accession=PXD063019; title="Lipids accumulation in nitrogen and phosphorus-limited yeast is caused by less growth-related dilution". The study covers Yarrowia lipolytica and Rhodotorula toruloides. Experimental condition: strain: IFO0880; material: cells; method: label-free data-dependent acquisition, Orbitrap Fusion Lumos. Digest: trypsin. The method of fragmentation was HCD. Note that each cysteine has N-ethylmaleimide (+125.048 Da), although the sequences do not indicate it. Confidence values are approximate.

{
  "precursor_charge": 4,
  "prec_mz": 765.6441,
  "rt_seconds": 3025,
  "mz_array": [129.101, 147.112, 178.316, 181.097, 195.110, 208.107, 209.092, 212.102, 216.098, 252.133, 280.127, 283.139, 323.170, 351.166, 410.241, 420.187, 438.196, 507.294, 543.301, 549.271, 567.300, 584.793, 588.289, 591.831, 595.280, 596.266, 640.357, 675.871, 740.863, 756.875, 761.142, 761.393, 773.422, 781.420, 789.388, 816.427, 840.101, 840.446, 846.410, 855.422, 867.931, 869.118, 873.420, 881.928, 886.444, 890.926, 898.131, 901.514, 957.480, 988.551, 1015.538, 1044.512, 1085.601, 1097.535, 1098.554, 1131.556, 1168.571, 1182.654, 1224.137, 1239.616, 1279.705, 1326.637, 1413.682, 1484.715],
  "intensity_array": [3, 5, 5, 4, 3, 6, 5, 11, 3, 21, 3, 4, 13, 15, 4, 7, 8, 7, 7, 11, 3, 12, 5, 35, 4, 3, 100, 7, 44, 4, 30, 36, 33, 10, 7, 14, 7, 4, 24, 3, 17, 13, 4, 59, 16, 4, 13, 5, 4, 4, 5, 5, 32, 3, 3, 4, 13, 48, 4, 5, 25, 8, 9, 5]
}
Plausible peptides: {"QPAASSAPFVRPSSDPNAPPPSKPPTMSLK": "90%"}
Matched intensity: 77%; Cleavages seen: 13 of 29; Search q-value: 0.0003; Precursor neutral mass: 3058.547 Da; Residues the ladder does not order: Q1-A4, P8-D15, P16-N17, P24-L29
Peak labels:
y12++	640.357
b18-H2O++	881.928
y11	1182.654
b15-H2O++	740.863
p-NH3++++	761.393
y11++	591.831
y7	773.422
y10	1085.601
p-H2O++++	761.142
y12	1279.705
b17-H2O++	846.410
b4-NH3	351.166
y23+++	816.427
y26+++	898.131
y25+++	869.118
int(PN)	212.102
y15++	781.420
b5-NH3	438.196
int(PPPSK)	507.294
y24+++	840.101
y13++	675.871
b16-H2O++	789.388
y10++	543.301
b2-H2O	208.107
y8	901.514
y1	147.112
b2-NH3	209.092
int(PPSK)	410.241
y23++	1224.137
b18++	890.926
y9	988.551
int(PNA)	283.139
b7-H2O	595.280
b3-NH3	280.127
b17++	855.422
y1-H2O	129.101
b7-NH3	596.266